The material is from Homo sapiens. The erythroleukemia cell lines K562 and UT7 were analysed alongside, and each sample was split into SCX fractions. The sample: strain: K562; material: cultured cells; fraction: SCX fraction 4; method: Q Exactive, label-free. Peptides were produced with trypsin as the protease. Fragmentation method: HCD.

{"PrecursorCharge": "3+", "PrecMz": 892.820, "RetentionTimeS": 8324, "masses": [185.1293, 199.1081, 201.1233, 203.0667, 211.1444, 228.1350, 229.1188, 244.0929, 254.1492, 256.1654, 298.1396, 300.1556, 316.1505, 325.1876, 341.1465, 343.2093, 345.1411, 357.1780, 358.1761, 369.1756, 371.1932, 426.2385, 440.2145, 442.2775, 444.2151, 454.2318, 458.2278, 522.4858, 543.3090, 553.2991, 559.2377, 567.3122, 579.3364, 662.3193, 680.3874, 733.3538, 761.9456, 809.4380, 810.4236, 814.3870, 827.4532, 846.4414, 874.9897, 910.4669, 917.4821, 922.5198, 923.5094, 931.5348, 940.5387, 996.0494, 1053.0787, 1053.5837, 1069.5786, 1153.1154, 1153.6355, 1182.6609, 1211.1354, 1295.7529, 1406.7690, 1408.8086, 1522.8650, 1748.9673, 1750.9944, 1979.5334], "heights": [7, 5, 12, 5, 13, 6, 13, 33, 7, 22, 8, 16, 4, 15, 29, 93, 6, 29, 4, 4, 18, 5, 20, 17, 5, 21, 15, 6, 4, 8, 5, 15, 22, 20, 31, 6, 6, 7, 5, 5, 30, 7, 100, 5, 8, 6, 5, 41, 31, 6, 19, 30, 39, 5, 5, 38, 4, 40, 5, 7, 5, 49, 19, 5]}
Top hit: AALDSINELPENILLELFTHVPAR selected as M+1 [high]
Modified residues: none
Elemental formula: C121H195N31O37
Share of listed intensity explained: 87%
Bonds covered: 18 of 23
Organism: Homo sapiens
Neutral mass: 2675.438 Da (M+1 peak)
Stretches of unproven order: A1-L3, P10-E11, P22-R24
Marked peaks:
m/z 343.21: y3
m/z 442.28: y4
m/z 579.34: y5
m/z 680.39: y6
m/z 827.45: y7
m/z 940.54: y8
m/z 1069.58: y9
m/z 1182.66: y10
m/z 1295.75: y11
m/z 1408.81: y12
m/z 1522.87: y13
m/z 761.95: y13++
m/z 1748.97: y15
m/z 874.99: y15++
m/z 931.53: y16++
m/z 996.05: y17++
m/z 1053.08: y18++
m/z 1153.12: y20++
m/z 256.17: b3
m/z 371.19: b4
m/z 458.23: b5
m/z 814.39: b8
m/z 809.44: y7-H2O
m/z 810.42: y7-NH3
m/z 922.52: y8-H2O
m/z 923.51: y8-NH3
m/z 440.21: b5-H2O
m/z 553.30: b6-H2O
m/z 910.47: b9-NH3
m/z 185.13: int(AL)
m/z 201.12: int(SI)
m/z 203.07: int(DS)
m/z 211.14: int(LP)
m/z 228.14: int(IN)
m/z 229.12: int(LD)
m/z 244.09: int(NE)
m/z 298.14: int(LDS-H2O)
m/z 300.16: int(ALD)
m/z 316.15: int(LDS)
m/z 341.15: int(PEN)
m/z 357.18: int(INE)
m/z 454.23: int(NELP)
m/z 567.31: int(PENIL)
m/z 1053.58: y18++ isotope